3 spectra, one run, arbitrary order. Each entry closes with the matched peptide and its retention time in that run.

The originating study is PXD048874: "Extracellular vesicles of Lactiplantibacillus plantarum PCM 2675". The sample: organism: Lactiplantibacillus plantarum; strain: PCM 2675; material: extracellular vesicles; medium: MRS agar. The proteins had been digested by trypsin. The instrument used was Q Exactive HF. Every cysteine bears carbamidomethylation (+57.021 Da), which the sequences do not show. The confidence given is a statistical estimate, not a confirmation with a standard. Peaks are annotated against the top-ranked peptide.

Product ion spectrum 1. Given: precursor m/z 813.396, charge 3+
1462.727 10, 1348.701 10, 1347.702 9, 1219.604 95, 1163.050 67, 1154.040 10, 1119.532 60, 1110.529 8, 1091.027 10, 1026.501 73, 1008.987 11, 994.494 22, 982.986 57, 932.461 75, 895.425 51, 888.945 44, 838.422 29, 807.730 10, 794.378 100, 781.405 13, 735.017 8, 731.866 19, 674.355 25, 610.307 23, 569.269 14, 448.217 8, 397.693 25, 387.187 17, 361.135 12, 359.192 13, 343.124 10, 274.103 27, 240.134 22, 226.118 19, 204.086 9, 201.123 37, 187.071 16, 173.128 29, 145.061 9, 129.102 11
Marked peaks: 569.269 y5, 794.378 y7, 397.693 y7++, 895.425 y8, 448.217 y8++, 994.494 y9, 1219.604 y11, 610.307 y11++, 1347.702 y12, 674.355 y12++, 1462.727 y13, 731.866 y13++, 781.405 y14++, 838.422 y15++, 888.945 y16++, 932.461 y17++, 982.986 y18++, 1026.501 y19++, 1091.027 y20++, 1119.532 y21++, 1163.050 y22++, 201.123 b2, 387.187 b4, 1110.529 y21-H2O++, 1154.040 y22-H2O++, 240.134 b3-H2O, 173.128 a2, 359.192 a4, 145.061 internal SG, 187.071 internal GE, 226.118 internal PQ, 274.103 internal SGE, 361.135 internal SGES, 1348.701 y12 M+1
Ranked matches:
- ISGESTSTNVDKPQVTPQSGSYR - near certain, 99%
Recorded at 35.8 min

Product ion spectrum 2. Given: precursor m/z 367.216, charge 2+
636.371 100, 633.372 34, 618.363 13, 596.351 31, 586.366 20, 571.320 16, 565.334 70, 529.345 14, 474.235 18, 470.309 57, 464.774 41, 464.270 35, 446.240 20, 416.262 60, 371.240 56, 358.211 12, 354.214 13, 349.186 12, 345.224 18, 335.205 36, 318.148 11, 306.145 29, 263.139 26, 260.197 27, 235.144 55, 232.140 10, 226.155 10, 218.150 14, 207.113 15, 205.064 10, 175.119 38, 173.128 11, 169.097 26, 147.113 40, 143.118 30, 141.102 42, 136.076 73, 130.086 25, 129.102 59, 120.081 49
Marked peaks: 147.113 y1, 260.197 y2, 565.334 y5, 636.371 y6, 169.097 b2, 474.235 b5, 129.102 y1-H2O, 130.086 y1-NH3, 618.363 y6-H2O, 141.102 a2, 446.240 a5, 358.211 p-H2O++, 306.145 internal TGF, 120.081 immonium F
Ranked matches:
- PATGFLK - very likely, 95%
Recorded at 35.9 min

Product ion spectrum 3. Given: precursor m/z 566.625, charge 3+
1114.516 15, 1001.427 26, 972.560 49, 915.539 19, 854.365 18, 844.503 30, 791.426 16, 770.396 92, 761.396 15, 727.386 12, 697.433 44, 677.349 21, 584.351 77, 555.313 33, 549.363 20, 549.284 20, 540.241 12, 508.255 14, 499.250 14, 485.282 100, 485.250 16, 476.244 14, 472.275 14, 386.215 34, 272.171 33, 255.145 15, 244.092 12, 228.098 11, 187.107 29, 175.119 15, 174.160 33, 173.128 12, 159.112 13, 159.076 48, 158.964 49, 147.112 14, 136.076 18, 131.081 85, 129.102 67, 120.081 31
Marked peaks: 175.119 y1, 272.171 y2, 386.215 y3, 485.282 y4, 584.351 y5, 697.433 y6, 844.503 y7, 915.539 y8, 972.560 y9, 555.313 y10++, 677.349 y12++, 770.396 y14++, 159.076 b2, 854.365 b9, 1001.427 b10, 1114.516 b11, 255.145 y2-NH3, 761.396 y14-H2O++, 228.098 b3-H2O, 131.081 a2, 159.112 internal SV-CO, 187.107 internal SV, 120.081 immonium F
Ranked matches:
- SASVEDHGAFLVVNPR - near certain, 99%
Recorded at 47.0 min